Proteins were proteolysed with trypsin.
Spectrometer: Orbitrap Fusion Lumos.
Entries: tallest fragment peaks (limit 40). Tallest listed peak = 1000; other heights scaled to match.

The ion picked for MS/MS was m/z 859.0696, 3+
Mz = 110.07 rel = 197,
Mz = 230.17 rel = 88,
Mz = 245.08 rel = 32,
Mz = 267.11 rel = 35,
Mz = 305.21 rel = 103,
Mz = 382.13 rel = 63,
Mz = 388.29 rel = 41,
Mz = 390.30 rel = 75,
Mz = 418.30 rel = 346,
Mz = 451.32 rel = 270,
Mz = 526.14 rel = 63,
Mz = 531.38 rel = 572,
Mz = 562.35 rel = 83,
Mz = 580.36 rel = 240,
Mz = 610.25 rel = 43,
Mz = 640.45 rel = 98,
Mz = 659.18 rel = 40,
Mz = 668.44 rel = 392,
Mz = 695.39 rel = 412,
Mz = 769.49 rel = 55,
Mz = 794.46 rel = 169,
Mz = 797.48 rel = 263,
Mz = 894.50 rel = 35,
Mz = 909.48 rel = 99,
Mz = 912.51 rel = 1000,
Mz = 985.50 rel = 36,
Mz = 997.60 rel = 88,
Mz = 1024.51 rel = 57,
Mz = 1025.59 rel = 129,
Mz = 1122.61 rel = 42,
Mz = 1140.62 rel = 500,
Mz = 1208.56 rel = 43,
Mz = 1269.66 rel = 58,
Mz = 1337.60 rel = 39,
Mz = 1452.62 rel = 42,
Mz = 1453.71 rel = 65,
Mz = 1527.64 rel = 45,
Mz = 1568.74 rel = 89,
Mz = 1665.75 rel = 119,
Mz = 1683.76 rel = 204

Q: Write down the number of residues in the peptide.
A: Residue count: 16.

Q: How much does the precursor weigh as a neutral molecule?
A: In daltons, 2574.187, from (m/z − 1.00728) × 3.

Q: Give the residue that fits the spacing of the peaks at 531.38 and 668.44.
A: Taking the difference yields 137.06, in agreement with histidine (H), residue mass 137.06.

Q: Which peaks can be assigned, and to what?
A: {"y1": 451.32, "y2": 580.36, "y3": 695.39, "y4": 794.46, "y5": 909.48, "y6": 1024.51, "b1": 418.30, "b2": 531.38, "b3": 668.44, "b4": 797.48, "b5": 912.51, "b6": 1025.59, "b7": 1140.62, "b8": 1269.66, "y2-H2O": 562.35, "y8-H3PO4": 1208.56, "y9-H3PO4": 1337.60, "y10-H3PO4": 1452.62, "b5-H2O": 894.50, "b7-H2O": 1122.61, "b10-H3PO4": 1453.71, "b11-H3PO4": 1568.74, "b12-H3PO4": 1683.76, "a1": 390.30, "a3": 640.45, "a4": 769.49, "a6": 997.60, "ED internal": 245.08, "HE internal": 267.11, "HED internal": 382.13, "H immonium": 110.07, "cleaved tag": 305.21}

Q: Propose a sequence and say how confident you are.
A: [TMTpro]-LLHEDLDES[Phospho]DDDVDEK[TMTpro]
Match confidence: 99%
Competing matches: -

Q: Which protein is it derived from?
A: Arf-GAP with SH3 domain, ANK repeat and PH domain-containing protein 2 (Asap2, Q7SIG6), residues 696 to 711.

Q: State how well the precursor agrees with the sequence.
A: The computed m/z is 859.0697; the error is therefore -0.1 ppm.

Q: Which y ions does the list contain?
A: y1, y2, y3, y4, y5 and y6.

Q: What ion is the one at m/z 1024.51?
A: The peak at m/z 1024.51 is the ion y6, which here means the last 6 residues (DDVDEK), charge 1+.